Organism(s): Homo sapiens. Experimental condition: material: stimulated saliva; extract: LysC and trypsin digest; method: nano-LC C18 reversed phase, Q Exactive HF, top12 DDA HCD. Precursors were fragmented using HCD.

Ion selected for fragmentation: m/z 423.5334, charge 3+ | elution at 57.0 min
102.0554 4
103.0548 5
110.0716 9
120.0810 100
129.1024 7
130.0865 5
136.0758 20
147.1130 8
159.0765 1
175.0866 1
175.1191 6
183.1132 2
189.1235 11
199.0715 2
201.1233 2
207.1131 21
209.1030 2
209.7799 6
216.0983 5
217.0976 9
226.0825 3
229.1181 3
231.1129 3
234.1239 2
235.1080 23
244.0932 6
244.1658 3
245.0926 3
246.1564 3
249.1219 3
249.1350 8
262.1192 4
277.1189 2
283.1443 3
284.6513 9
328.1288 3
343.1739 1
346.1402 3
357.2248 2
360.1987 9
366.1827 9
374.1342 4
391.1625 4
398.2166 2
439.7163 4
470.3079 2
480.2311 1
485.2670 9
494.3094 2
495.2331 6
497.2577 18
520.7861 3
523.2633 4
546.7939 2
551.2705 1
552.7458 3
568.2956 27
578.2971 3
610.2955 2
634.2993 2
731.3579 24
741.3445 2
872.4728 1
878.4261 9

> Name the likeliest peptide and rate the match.
FNEFYAHNAR
Estimated probability: 99%

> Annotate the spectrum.
102.06 [imm(E)]; 110.07 [imm(H)]; 120.08 [imm(F)]; 136.08 [imm(Y)]; 175.12 [y1]; 207.11 [internal YA-CO]; 209.10 [internal AH]; 216.10 [internal NE-CO]; 226.08 [internal NE-H2O]; 234.12 [a2]; 235.11 [internal YA]; 244.09 [internal NE]; 245.09 [b2-NH3]; 246.16 [y2]; 249.12 [internal EF-CO]; 249.14 [y4^2+]; 262.12 [b2]; 277.12 [internal EF]; 284.65 [y5^2+]; 343.17 [y3-NH3]; 360.20 [y3]; 366.18 [y6^2+]; 374.13 [b3-NH3]; 391.16 [b3]; 439.72 [y7^2+]; 480.23 [y4-NH3]; 495.23 [y8-H2O^2+]; 497.26 [y4]; 551.27 [y5-NH3]; 552.75 [y9-NH3^2+]; 568.30 [y5]; 731.36 [y6]; 878.43 [y7]

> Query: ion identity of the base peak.
Ion imm(F) is the peak at m/z 120.0810: the immonium ion of phenylalanine.